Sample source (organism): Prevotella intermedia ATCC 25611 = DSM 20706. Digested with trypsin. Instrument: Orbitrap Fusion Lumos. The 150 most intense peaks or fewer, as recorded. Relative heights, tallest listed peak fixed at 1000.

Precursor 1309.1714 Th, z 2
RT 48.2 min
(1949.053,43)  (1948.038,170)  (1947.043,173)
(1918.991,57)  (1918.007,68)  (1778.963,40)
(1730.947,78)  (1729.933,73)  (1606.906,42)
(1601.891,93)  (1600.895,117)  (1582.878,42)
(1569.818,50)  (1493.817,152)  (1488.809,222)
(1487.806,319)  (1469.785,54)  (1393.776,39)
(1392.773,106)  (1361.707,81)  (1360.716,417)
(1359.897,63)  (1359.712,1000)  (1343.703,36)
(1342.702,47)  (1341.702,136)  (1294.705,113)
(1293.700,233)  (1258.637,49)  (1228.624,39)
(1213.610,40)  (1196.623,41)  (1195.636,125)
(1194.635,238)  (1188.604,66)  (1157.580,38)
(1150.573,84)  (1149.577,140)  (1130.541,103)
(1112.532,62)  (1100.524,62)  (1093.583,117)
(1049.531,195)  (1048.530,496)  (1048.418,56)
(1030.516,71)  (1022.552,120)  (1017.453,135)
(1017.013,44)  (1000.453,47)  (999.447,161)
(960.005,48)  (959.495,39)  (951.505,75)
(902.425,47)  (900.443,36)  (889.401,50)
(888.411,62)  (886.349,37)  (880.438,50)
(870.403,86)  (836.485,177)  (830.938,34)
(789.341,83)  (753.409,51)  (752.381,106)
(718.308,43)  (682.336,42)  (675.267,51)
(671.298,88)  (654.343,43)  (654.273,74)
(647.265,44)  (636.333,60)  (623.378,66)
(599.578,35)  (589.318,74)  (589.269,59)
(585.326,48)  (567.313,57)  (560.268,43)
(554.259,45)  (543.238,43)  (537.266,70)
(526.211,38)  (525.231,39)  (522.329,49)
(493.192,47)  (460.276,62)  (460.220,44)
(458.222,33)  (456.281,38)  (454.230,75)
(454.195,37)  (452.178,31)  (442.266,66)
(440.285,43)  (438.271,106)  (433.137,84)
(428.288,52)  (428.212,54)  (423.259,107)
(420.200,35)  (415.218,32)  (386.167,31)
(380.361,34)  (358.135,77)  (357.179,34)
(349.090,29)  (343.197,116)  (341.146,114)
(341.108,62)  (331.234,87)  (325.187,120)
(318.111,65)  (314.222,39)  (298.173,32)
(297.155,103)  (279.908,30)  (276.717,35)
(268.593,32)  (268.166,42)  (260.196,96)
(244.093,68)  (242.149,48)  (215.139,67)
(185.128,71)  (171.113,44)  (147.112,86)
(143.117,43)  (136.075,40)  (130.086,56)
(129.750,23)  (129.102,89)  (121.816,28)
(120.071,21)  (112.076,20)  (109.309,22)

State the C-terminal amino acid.
K = lysine.

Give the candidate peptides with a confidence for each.
GLATLEDGMEIKPLTPAQYEEALK
ID confidence: 99%
Also possible: nothing close

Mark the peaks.
129.102 is y1-H2O | 130.086 is y1-NH3 | 136.075 is immonium Y | 143.117 is a2 | 147.112 is y1 | 171.113 is b2 | 185.128 is internal LA | 215.139 is internal TL | 242.149 is b3 | 260.196 is y2 | 297.155 is internal PAQ | 318.111 is internal GME | 325.187 is b4-H2O | 331.234 is y3 | 343.197 is b4 | 415.218 is internal ATLE | 428.288 is a5 | 433.137 is internal EDGM | 438.271 is b5-H2O | 440.285 is internal KPLT | 442.266 is y4-H2O | 456.281 is b5 | 460.220 is internal PAQY | 460.276 is y4 | 493.192 is internal YEEA | 567.313 is b6-H2O | 585.326 is b6 | 589.318 is y5 | 682.336 is b7-H2O | 718.308 is internal PAQYEE | 752.381 is y6 | 870.403 is b9-H2O | 880.438 is y7 | 888.411 is b9 | 959.495 is y17++ | 960.005 is y17++ 13C | 999.447 is b10-H2O | 1000.453 is b10-H2O 13C | 1017.013 is y18++ | 1017.453 is b10 | 1030.516 is y9-H2O | 1048.530 is y9 | 1049.531 is y9 13C | 1112.532 is b11-H2O | 1130.541 is b11 | 1149.577 is y10 | 1150.573 is y10 13C | 1188.604 is y21++ | 1258.637 is b12 | 1341.702 is y12-H2O | 1342.702 is y12-H2O 13C | 1343.703 is y12-H2O 13C2 | 1359.712 is y12 | 1360.716 is y12 13C | 1469.785 is y13-H2O | 1487.806 is y13 | 1488.809 is y13 13C | 1569.818 is b15 | 1582.878 is y14-H2O | 1600.895 is y14 | 1601.891 is y14 13C | 1729.933 is y15 | 1730.947 is y15 13C | 1918.007 is y17